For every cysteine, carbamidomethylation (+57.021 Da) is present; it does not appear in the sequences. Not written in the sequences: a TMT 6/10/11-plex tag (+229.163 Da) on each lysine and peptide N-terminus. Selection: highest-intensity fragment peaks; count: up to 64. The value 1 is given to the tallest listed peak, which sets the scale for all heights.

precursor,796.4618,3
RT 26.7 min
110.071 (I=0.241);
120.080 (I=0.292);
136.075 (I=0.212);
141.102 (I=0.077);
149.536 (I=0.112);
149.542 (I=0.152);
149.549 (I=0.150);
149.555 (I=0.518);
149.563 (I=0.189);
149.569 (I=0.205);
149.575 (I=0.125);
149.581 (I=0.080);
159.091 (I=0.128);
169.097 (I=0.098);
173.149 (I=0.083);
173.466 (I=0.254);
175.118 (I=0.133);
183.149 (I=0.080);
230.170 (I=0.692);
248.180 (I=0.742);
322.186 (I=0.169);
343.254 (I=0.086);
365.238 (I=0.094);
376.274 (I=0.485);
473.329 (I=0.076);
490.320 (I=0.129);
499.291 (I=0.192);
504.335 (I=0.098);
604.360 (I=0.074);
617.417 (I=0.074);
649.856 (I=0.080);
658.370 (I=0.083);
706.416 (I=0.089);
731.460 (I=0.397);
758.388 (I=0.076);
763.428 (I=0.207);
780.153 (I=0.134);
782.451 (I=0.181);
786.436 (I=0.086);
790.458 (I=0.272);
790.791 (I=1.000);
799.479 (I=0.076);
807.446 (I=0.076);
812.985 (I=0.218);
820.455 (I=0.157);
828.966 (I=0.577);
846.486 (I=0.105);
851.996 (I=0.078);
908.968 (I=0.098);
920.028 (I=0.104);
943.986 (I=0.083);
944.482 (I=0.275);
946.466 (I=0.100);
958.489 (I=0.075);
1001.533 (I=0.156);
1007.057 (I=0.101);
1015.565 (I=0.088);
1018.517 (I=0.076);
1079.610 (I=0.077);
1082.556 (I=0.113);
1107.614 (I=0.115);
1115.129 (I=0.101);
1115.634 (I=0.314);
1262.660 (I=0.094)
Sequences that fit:
#1 YRVDRPLGELIDNLQK (0.99)
Mass error: -4.3 ppm
Matched intensity: 41%
Backbone bonds with an ion: 8 of 15
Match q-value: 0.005
Protein match: V-type proton ATPase subunit C (CTHT_0059350, G0SEQ7)
Species: Chaetomium thermophilum
Measured neutral mass: 2386.364 Da
Ion assignments: 136.075: imm Y, 230.170: whole tag, 365.238: a1+, 376.274: y1+, 504.335: y2+, 617.417: y3+, 649.856: b9-NH3++, 658.370: b9++, 731.460: y4+, 763.428: b4+, 790.458: precursor-H2O+++, 790.791: precursor-NH3+++, 812.985: y12++, 820.455: b12-NH3++, 828.966: b12++, 846.486: y5+, 920.028: y14++

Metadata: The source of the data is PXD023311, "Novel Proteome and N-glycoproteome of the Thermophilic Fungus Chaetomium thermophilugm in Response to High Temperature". The sample was taken from Thermochaetoides thermophila. The digestion used trypsin. Instrument and fragmentation method: Q Exactive Plus, HCD.